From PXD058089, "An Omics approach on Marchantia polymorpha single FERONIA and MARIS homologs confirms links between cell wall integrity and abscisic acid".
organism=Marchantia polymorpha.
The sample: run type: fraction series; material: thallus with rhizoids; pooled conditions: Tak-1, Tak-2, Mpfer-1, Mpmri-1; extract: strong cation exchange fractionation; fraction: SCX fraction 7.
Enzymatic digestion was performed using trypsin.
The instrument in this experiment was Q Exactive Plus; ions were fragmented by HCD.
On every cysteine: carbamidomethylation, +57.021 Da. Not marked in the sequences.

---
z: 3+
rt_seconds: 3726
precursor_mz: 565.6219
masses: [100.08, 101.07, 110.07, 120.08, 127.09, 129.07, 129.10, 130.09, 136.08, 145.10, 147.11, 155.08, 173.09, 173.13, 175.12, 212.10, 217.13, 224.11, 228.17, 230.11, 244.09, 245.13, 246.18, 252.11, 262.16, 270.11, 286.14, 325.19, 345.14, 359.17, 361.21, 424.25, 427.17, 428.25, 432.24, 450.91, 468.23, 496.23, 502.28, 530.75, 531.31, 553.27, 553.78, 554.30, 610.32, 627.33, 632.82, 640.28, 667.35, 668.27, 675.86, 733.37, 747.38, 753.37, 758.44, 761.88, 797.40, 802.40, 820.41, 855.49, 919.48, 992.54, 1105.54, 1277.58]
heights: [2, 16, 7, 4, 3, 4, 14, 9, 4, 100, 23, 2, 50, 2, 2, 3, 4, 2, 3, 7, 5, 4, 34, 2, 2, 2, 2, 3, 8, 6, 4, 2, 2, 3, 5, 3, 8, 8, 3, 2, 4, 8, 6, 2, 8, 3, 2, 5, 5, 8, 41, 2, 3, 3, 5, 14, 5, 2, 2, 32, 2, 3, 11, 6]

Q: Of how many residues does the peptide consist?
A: Number of residues: 17.

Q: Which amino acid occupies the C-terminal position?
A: Residue: lysine (K).

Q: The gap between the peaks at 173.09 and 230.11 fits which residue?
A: With a residue mass of 57.02, glycine (G) matches the gap of 57.02.

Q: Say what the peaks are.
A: 147.11 [y1 +K], 246.18 [y2 +V], 361.21 [y3 +D], 432.24 [y4 +A], 531.31 [y5 +V], 758.44 [y8 +GAV], 855.49 [y9 +P], 428.25 [y9++], 627.33 [y12++ +FNH], 675.86 [y13++ +P], 733.37 [y14++ +D], 761.88 [y15++ +G], 797.40 [y16++ +A], 173.09 [b2 +TA], 230.11 [b3 +G], 345.14 [b4 +D], 129.10 [y1-H2O], 130.09 [y1-NH3], 228.17 [y2-H2O], 667.35 [y13-NH3++], 753.37 [y15-NH3++], 155.08 [b2-H2O], 212.10 [b3-H2O], 145.10 [a2], 101.07 [int. AG-CO], 129.07 [int. AG], 217.13 [int. PF-CO], 224.11 [int. NH-CO], 244.09 [int. AGD], 245.13 [int. PF], 252.11 [int. NH], 270.11 [int. GDP], 286.14 [int. VAD], 325.19 [int. PGAV], 359.17 [int. PFN], 424.25 [int. PGAVV], 496.23 [int. PFNH], 110.07 [imm H], 120.08 [imm F]

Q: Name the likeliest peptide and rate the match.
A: {"TAGDPFNHPGAVVADVK": "near certain, 99%"}

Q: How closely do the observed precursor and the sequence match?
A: The calculated m/z is 565.6214, so the error is +0.9 ppm.

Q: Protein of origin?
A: TRAF-type domain-containing protein (AXG93_517s1090, A0A176VLF5), residues 60 to 76; number of other genes with the same peptide: 1.

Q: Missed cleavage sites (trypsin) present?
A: The peptide contains none.

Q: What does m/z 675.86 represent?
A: The peak at m/z 675.86 is y13++: the last 13 residues (PFNHPGAVVADVK), charge 2+.